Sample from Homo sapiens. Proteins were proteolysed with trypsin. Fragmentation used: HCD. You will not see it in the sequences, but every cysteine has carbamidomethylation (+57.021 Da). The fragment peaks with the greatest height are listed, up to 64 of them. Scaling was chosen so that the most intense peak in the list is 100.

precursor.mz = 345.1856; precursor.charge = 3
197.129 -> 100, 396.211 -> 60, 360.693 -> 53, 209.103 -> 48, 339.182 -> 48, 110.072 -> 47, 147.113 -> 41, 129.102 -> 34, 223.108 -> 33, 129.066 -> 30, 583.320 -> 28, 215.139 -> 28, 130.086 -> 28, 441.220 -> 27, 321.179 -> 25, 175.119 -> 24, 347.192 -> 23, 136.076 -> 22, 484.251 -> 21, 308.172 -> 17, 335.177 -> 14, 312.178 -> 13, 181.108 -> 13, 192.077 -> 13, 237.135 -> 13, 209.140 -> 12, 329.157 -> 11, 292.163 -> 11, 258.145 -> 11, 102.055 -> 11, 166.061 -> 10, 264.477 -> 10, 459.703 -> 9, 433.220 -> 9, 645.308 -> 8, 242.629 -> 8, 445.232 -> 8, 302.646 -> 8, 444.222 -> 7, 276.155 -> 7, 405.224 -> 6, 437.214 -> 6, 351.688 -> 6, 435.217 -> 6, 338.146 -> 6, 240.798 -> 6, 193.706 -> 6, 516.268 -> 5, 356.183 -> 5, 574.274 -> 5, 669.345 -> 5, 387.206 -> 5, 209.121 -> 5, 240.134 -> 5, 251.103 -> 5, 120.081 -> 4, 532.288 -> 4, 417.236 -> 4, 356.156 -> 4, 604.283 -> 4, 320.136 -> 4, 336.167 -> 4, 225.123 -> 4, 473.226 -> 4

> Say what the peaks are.
a1 at 102.06, imm(H) at 110.07, y1-H2O at 129.10, y1-NH3 at 130.09, y1 at 147.11, int. AH-CO at 181.11, int. AH at 209.10, int. HV-CO at 209.14, a2 at 215.14, b2-H2O at 225.12, int. HV at 237.14, y6(3+) at 240.80, y4(2+) at 242.63, y2-H2O at 258.15, y7(3+) at 264.48, y2 at 276.16, y5(2+) at 292.16, int. AHV at 308.17, int. HAE-H2O at 320.14, b6-H2O(2+) at 335.18, int. HAE at 338.15, p-H2O(3+) at 339.18, y3 at 347.19, y6-H2O(2+) at 351.69, y6(2+) at 360.69, y7-H2O(2+) at 387.21, y7(2+) at 396.21, b4-H2O at 433.22, b8-H2O(2+) at 435.22, int. VHAE at 437.21, b8(2+) at 444.22, int. AHVH at 445.23, y4 at 484.25, b5-H2O at 532.29, y5 at 583.32, b6-H2O at 669.35

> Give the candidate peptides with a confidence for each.
EIAHVHAEK
Est. probability: 99%
Close rivals: none in contention